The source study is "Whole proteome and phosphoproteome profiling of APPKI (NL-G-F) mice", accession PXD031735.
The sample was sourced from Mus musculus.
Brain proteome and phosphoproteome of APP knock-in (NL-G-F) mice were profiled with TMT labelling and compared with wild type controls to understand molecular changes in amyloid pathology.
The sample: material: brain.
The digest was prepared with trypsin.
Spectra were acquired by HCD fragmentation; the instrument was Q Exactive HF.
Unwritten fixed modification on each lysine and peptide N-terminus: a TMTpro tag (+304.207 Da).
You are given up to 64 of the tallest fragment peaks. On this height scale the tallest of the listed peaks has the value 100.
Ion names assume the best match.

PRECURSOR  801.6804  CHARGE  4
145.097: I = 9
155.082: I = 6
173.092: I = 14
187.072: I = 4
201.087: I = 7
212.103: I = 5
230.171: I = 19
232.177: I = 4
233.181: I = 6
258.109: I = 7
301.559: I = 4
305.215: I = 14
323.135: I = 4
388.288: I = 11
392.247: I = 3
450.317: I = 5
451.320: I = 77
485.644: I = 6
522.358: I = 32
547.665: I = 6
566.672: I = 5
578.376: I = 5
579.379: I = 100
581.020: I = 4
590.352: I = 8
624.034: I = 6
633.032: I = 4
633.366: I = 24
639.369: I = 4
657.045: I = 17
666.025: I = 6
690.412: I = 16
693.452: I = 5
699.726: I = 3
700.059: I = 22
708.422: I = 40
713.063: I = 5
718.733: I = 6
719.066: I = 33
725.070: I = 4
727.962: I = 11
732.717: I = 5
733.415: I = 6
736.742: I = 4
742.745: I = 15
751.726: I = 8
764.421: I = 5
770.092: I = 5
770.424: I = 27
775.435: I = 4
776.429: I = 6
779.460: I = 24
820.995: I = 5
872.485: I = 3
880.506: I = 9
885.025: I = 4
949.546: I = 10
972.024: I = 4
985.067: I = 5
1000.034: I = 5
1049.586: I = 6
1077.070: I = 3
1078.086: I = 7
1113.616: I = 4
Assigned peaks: 451.320 y1 +K; 522.358 y2 +A; 579.379 y3 +G; 708.422 y4 +E; 779.460 y5 +A; 880.506 y6 +T; 392.247 b1 +S; 693.452 b4++ +KKE; 666.025 b10+++; 732.717 b12+++ +AE; 751.726 b13+++ +G; 690.412 y4-H2O; 727.962 b5-H3PO4++; 820.995 b7-H3PO4++; 885.025 b9-H3PO4++; 949.546 b10-H3PO4++; 985.067 b11-H3PO4++; 1049.586 b12-H3PO4++; 1078.086 b13-H3PO4++; 1113.616 b14-H3PO4++; 145.097 internal AT-CO; 155.082 internal AT-H2O; 173.092 internal AT; 187.072 internal GE; 201.087 internal AE; 258.109 internal EGA; 305.215 whole tag
Plausible peptides: {"SKKES(ph)GEGAEAEGATAEGAK": 0.98}
Theoretical neutral mass: 3202.6865 Da
Share of listed intensity explained: 59%
Bonds covered: 11 of 19
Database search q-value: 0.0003
From protein: Myristoylated alanine-rich C-kinase substrate (Marcks, P26645)
Protein positions: 167-186
Residues whose order the peaks leave open: K2-E4, S5-E10, A11-E12